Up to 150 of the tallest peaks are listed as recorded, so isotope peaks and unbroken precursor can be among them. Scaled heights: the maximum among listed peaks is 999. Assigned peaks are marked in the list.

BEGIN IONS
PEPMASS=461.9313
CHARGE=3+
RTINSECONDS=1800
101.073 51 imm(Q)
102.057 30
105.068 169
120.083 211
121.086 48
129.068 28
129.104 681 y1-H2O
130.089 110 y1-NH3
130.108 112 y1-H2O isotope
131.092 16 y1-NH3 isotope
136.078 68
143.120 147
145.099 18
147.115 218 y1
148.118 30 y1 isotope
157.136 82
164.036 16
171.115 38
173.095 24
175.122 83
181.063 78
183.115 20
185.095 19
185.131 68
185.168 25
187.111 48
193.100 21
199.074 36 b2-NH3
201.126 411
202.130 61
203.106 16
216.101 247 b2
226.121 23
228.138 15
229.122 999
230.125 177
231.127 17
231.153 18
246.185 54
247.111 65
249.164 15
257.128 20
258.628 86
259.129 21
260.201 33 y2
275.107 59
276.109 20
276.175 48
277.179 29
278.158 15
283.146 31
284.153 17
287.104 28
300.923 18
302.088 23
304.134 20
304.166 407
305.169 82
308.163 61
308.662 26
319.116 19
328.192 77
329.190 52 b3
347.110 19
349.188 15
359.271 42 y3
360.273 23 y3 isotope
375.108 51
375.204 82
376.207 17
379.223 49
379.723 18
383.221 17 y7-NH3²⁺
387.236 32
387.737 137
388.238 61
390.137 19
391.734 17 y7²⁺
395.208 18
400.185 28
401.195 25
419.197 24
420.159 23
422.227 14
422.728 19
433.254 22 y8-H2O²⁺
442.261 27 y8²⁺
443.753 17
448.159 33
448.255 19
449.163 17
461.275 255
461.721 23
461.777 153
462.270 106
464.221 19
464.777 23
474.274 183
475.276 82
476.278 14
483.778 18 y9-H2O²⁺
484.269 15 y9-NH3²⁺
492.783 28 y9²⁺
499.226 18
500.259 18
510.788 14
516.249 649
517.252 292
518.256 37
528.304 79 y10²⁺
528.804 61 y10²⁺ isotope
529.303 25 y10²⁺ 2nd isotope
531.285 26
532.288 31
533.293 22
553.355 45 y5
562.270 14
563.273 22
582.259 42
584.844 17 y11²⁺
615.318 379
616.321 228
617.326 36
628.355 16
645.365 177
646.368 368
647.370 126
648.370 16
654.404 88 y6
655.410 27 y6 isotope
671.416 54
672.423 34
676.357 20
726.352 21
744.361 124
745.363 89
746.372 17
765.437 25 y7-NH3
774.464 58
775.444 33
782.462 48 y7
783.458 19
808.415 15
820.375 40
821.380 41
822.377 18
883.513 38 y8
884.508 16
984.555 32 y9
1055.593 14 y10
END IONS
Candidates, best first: {"SQLATTQTGHVIK": "90%"}
PTMs: none; Chemical formula: C59H102N18O20; Calculated monoisotopic mass: 1382.7518 Da; Mass error: +14.6 ppm; Share of listed intensity explained: 20%; Bond coverage: 10 of 12; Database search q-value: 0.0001; Organism: Brochothrix thermosphacta

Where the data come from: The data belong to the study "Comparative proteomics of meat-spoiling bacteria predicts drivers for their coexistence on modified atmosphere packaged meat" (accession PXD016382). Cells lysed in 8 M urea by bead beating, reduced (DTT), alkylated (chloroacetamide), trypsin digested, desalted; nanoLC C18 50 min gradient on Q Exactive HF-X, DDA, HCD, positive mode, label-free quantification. Conditions of this sample: material: bacterial cells; medium: meat simulation medium; time: exponential growth phase. The digestion used trypsin. For these measurements the instrument was Q Exactive HF-X and fragmentation was done by HCD.